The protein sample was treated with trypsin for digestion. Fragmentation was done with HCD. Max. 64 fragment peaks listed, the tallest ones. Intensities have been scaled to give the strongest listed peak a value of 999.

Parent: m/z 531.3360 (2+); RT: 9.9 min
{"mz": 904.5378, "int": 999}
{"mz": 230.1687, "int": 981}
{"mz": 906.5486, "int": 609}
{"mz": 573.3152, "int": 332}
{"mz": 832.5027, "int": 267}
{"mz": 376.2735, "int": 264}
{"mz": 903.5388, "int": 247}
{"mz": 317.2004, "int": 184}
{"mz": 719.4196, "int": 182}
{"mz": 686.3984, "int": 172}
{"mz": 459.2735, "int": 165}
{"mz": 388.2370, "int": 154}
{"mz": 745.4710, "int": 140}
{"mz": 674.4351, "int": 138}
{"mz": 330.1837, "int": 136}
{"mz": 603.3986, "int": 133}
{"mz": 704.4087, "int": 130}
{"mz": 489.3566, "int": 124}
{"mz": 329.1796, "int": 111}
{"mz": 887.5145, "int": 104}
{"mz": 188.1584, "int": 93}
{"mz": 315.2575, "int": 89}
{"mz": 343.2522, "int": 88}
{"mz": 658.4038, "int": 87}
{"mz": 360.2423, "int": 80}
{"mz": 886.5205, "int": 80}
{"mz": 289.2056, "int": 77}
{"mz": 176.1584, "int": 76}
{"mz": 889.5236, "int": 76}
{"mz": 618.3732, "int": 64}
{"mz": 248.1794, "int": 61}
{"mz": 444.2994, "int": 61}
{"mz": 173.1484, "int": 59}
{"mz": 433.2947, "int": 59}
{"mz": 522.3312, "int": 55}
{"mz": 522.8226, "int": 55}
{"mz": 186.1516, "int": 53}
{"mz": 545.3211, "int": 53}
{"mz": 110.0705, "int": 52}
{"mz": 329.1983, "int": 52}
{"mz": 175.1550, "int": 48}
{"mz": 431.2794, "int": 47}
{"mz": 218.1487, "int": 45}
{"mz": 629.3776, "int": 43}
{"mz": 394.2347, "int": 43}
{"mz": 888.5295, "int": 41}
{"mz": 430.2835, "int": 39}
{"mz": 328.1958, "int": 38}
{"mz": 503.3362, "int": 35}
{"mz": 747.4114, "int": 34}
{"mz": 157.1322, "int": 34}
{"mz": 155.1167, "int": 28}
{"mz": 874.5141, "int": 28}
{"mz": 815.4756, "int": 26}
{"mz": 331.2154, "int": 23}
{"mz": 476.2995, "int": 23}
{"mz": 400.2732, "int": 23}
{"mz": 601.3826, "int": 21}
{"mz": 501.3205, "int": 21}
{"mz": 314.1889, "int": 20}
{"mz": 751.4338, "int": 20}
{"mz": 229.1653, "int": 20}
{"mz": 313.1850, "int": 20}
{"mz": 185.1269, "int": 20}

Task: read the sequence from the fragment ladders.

Neutral precursor mass: 1060.657 Da, from m/z 531.3360 at charge 2+.

The y ladder begins at 19.018 (water plus a proton) and is read from the C-terminus:
y1 376.2735: +357.2557 = K(+229.16)
y2 433.2947: +57.0212 = G
y4 603.3986: +170.1039 = a gap that fits A + V, or G + L/I (order open)
y5 674.4351: +71.0365 = A
y6 745.4710: +71.0359 = A
Beyond the last y ion, up to the whole peptide (MH+): 316.19 = S with the terminal +229.16

b ladder as read from the N-terminus, with a proton (1.007) as the base:
b1 317.2004: +316.1931 = S with the terminal +229.16
b2 388.2370: +71.0366 = A
b3 459.2735: +71.0365 = A
b5 629.3776: +170.1041 = a gap that fits A + V, or G + L/I (order open)
b6 686.3984: +57.0208 = G
Gap from the last b ion to MH+ - H2O: 357.26 = K(+229.16)

From these steps alone: (tmt)-SAA{170.1041}GK(tmt).

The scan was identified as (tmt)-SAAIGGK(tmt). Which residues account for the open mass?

- IG: calculated 170.106, observed 170.1041
Peptide mass: 1060.665 Da (calculated).

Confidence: 90%
Annotated peaks: 230.1687 (tag ion), 289.2056 (a1), 313.1850 (int AAIG), 317.2004 (b1), 360.2423 (a2), 376.2735 (y1), 388.2370 (b2), 431.2794 (a3), 433.2947 (y2), 459.2735 (b3), 522.3312 (prec-H2O²⁺), 522.8226 (prec-NH3²⁺), 601.3826 (a5), 603.3986 (y4), 629.3776 (b5), 658.4038 (a6), 674.4351 (y5), 686.3984 (b6), 745.4710 (y6)